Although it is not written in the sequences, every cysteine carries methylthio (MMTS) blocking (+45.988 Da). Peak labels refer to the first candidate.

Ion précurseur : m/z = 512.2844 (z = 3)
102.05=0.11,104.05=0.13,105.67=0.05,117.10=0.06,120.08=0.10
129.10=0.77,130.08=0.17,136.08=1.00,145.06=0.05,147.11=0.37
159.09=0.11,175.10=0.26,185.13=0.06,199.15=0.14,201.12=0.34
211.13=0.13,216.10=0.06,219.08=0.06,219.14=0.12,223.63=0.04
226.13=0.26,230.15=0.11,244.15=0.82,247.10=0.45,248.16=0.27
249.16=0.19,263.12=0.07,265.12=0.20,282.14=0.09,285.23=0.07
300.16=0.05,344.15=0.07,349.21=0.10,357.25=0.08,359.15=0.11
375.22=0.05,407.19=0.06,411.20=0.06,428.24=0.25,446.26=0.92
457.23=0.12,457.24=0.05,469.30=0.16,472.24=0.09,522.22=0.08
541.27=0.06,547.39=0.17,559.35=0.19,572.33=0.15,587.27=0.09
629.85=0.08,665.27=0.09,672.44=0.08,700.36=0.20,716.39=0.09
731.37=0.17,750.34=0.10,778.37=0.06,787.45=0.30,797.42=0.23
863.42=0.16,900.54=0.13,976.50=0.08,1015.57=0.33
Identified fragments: {"136.08": "imm. Y", "223.63": "y4 2+", "230.15": "y2-H2O", "248.16": "y2", "249.16": "a2", "282.14": "internal PTT-H2O", "300.16": "internal PTT", "344.15": "internal DID", "349.21": "y3", "407.19": "internal YN(+0.98)K", "428.24": "y4-H2O", "446.26": "y4", "457.23": "internal DIDI", "472.24": "internal N(+0.98)KDI", "522.22": "internal YN(+0.98)KD", "559.35": "y5", "572.33": "y10 2+", "629.85": "y11 2+", "672.44": "y6", "731.37": "b6-NH3", "787.45": "y7", "863.42": "b7", "900.54": "y8", "976.50": "b8", "1015.57": "y9"}
Shortlist:
- IYN(+0.98)KDIDILPTTK, 0.98
Mods: deamidation on N3
Explained intensity: 44%
Backbone bonds with an ion: 10 of 12
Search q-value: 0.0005
Measured neutral mass: 1533.831 Da

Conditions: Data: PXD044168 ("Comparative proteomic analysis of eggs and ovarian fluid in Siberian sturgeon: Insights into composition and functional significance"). Sample: Acipenser baerii. Proteins were subjected to digestion with trypsin. Recorded on Orbitrap Exploris 480.